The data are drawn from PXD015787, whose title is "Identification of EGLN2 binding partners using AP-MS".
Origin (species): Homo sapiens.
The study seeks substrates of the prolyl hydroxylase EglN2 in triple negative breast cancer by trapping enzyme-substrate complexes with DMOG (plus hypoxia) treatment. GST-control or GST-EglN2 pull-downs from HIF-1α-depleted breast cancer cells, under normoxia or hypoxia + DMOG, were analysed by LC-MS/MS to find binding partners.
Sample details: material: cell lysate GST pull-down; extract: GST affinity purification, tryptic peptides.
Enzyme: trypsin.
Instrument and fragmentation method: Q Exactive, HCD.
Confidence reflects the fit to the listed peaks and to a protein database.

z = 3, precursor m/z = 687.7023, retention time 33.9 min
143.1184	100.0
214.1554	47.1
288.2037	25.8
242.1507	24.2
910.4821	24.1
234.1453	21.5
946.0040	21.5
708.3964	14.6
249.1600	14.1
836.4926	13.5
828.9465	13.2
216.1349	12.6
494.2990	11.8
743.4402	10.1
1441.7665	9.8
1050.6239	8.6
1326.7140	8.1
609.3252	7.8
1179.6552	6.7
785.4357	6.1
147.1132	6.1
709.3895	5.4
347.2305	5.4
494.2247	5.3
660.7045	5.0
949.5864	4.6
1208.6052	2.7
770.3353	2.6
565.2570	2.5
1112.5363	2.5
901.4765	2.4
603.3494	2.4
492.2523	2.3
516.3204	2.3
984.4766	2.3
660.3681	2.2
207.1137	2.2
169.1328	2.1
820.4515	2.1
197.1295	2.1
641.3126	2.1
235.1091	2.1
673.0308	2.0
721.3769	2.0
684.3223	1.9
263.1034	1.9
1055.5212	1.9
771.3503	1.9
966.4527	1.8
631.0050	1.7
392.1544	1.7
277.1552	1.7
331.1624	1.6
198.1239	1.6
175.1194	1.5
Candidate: (cam)-IAYSKDFETLKVDFLSK
Posterior probability: 90%
Molecular formula: C96H149N21O29
Calculated monoisotopic mass: 2060.0830 Da
Error: +1.0 ppm
Explained intensity: 80%
Bond coverage: 16 of 16
Taxon: Schistosoma japonicum
Ions assigned: 143.1184 (a1), 147.1132 (y1), 207.1137 (internal AY-CO), 214.1554 (a2), 216.1349 (y2-H2O), 234.1453 (y2), 235.1091 (internal AY), 242.1507 (b2), 263.1034 (internal DF), 331.1624 (internal SKD), 347.2305 (y3), 492.2523 (b4), 494.2247 (internal YSKD), 494.2990 (y4), 609.3252 (y5), 631.0050 (y16+++), 708.3964 (y6), 721.3769 (y12++), 785.4357 (y13++), 828.9465 (y14++), 836.4926 (y7), 901.4765 (y15-H2O++), 910.4821 (y15++), 946.0040 (y16++), 949.5864 (y8), 1050.6239 (y9), 1112.5363 (b9), 1179.6552 (y10), 1208.6052 (b10-NH3), 1326.7140 (y11), 1441.7665 (y12)